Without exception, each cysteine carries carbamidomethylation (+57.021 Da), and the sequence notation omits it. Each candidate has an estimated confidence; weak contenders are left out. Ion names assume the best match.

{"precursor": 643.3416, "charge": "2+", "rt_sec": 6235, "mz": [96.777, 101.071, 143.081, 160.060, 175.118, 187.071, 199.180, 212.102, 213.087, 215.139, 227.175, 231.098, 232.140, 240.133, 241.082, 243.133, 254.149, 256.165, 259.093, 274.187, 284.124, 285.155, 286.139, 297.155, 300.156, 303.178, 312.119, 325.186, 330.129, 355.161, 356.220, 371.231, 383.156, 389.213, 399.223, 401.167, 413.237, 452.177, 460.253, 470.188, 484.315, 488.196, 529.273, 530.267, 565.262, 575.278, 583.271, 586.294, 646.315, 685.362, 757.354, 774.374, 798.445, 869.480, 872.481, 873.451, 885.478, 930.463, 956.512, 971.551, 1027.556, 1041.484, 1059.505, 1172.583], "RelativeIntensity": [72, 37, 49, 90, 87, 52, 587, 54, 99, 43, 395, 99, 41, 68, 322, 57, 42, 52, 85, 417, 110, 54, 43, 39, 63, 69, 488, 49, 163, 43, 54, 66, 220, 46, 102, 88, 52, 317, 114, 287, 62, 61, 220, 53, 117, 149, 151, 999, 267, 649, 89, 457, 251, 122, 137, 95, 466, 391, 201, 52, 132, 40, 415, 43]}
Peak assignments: 175.118: y1 +R; 274.187: y2 +V; 389.213: y3 +D; 460.253: y4 +A; 575.278: y5 +D; 646.315: y6 +A; 774.374: y7 +Q; 873.451: y8 +V; 930.463: y9 +G; 1059.505: y10 +E; 1172.583: y11 +L; 227.175: b2 +IL; 356.220: b3 +E; 413.237: b4 +G; 757.354: y7-NH3; 1041.484: y10-H2O; 199.180: a2; 285.155: int GVQ; 286.139: int EGV; 300.156: int LEG; 399.223: int LEGV; 401.167: int DADV; 101.071: Imm-Q
Call: ILEGVQADADVR
Probability correct: 99%
PTMs: none
Bond coverage: 11 of 11
Precursor neutral mass: 1284.669 Da
Residues the ladder does not order: none

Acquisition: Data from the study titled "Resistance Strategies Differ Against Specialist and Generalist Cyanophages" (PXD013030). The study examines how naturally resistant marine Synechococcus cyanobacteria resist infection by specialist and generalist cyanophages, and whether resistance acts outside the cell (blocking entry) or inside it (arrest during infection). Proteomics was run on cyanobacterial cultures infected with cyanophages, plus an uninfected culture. Recorded for this sample: organism: Synechococcus; treatment: cyanophage infection. Digestion of the proteins employed trypsin. Tandem mass spectra were obtained on Q Exactive by means of HCD fragmentation.